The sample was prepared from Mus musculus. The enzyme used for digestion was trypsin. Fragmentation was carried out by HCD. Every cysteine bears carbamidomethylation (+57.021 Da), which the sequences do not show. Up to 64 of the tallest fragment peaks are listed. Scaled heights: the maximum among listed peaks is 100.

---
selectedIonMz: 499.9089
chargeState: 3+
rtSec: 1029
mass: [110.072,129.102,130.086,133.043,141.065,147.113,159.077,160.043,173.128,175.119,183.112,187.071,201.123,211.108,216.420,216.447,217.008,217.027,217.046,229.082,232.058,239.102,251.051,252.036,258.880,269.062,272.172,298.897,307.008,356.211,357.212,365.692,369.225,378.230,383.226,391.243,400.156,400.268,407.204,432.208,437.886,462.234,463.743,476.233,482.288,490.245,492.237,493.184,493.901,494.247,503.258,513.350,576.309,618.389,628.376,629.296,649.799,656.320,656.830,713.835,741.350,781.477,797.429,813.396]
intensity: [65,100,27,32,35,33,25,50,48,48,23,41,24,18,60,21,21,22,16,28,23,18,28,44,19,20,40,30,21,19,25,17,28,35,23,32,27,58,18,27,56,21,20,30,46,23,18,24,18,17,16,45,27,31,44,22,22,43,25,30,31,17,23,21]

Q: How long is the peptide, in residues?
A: The peptide has 12 residues.

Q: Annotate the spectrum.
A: 147.113 is y_1 +K; 400.268 is y_3 +PR; 513.350 is y_4 +I; 628.376 is y_5 +D; 383.226 is y_6++ +H; 576.309 is y_9++ +KEE; 656.320 is y_10++ +C; 437.886 is y_10+++; 713.835 is y_11++ +D; 187.071 is b_2 +AD; 493.184 is b_8++; 129.102 is y_1-H2O; 130.086 is y_1-NH3; 503.258 is y_8-H2O++; 159.077 is a_2; 493.901 is prec-H2O+++; 110.072 is Imm-H; 133.043 is Imm-C(cam)

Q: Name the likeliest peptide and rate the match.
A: ADCKEEHDIPRK
Confidence in the match: 99%